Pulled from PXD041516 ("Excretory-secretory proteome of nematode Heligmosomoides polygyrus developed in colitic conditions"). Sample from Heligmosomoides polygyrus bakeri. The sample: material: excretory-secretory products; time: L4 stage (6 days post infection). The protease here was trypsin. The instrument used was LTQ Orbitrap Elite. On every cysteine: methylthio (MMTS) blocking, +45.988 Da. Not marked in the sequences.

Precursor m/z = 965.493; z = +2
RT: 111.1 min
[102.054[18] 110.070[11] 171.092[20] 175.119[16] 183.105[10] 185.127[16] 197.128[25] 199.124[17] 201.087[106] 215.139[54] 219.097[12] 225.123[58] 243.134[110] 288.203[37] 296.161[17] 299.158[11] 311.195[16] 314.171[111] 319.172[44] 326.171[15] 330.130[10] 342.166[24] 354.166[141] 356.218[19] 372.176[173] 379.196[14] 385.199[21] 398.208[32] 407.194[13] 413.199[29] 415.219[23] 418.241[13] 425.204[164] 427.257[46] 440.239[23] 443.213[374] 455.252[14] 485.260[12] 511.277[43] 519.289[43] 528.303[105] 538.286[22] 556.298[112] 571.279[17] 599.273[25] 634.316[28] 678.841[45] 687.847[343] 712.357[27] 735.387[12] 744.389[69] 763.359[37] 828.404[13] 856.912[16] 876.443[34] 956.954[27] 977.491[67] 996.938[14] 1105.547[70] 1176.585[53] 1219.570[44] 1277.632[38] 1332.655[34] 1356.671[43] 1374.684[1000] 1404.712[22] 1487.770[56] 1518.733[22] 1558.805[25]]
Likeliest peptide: ELEALPTAQTLEDTVGSR, probability 0.99
Formula: C81H136N22O32; Matched intensity: 84%; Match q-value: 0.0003
Interpreted peaks: a1 102.054; y1 175.119; AL internal 185.127; EA internal 201.087; a2 215.139; b2-H2O 225.123; b2 243.134; LEA-H2O internal 296.161; LEA internal 314.171; y3 319.172; b3-H2O 354.166; b3 372.176; a4 415.219; y4 418.241; b4-H2O 425.204; LEAL internal 427.257; b4 443.213; y5 519.289; a5 528.303; b5-H2O 538.286; b5 556.298; y6 634.316; y13-H2O++ 678.841; y13++ 687.847; y14-H2O++ 735.387; y14++ 744.389; y7 763.359; y8 876.443; y9 977.491; y10 1105.547; y11 1176.585; y12 1277.632; y13-H2O 1356.671; y13 1374.684; y14 1487.770; y15 1558.805